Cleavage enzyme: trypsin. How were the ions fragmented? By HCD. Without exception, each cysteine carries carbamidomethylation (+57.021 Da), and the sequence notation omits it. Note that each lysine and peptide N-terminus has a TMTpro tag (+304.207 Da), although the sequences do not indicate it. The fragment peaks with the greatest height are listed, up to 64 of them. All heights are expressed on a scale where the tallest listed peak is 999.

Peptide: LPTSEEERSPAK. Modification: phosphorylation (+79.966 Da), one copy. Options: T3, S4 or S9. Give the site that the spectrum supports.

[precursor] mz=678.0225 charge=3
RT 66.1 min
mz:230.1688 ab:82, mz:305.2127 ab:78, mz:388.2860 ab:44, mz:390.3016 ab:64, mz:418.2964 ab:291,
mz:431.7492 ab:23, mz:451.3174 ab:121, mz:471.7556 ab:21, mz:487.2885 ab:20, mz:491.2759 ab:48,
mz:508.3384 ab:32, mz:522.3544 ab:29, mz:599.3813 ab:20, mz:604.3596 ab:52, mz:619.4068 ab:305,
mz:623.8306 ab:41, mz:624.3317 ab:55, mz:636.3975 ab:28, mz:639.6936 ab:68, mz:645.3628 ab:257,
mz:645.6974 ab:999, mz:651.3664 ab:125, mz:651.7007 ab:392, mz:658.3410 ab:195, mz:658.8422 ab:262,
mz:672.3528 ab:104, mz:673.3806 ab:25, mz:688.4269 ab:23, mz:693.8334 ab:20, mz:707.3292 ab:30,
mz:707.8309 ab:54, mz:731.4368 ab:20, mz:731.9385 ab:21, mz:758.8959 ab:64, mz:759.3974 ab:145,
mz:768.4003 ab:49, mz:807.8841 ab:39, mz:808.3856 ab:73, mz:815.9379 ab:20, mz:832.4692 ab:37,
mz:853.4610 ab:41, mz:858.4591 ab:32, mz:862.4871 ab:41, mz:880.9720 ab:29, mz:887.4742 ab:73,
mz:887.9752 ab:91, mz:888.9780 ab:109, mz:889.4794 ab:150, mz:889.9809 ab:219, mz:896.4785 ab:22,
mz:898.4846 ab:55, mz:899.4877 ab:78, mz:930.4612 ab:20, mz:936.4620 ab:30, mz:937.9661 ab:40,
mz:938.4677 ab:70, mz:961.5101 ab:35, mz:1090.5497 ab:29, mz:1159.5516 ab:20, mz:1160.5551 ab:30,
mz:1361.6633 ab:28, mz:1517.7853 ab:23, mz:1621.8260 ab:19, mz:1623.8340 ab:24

The modification resides on S9; written in full, LPTSEEERS(+79.97)PAK. The site that agrees with b8^2+ at 623.8306, b5 at 832.4692 and b6 at 961.5101 is S9 and not S4. The fragment evidence, b8^2+ at 623.8306, b5 at 832.4692 and b6 at 961.5101, agrees with S9 but not with T3.

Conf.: 99%
Interpreted peaks: y3 = 619.41, b1 = 418.30, b9-H3PO4^2+ isotope = 658.84, precursor-H3PO4^3+ = 645.36, b9-H3PO4^2+ = 658.34, y1 = 451.32, precursor-NH3^3+ = 672.35, cleaved tag = 305.21, y11^2+ isotope = 808.39, y11-H3PO4^2+ = 758.90, a1 = 390.30, b8^2+ isotope = 624.33, y4-H2O = 768.40, b8^2+ = 623.83, y11^2+ = 807.88, b5 = 832.47, b6 = 961.51, b9^2+ = 707.33, y2 = 522.35, b7 = 1090.55, y4-H3PO4 = 688.43, y5^2+ = 471.76, y6-H3PO4^2+ = 487.29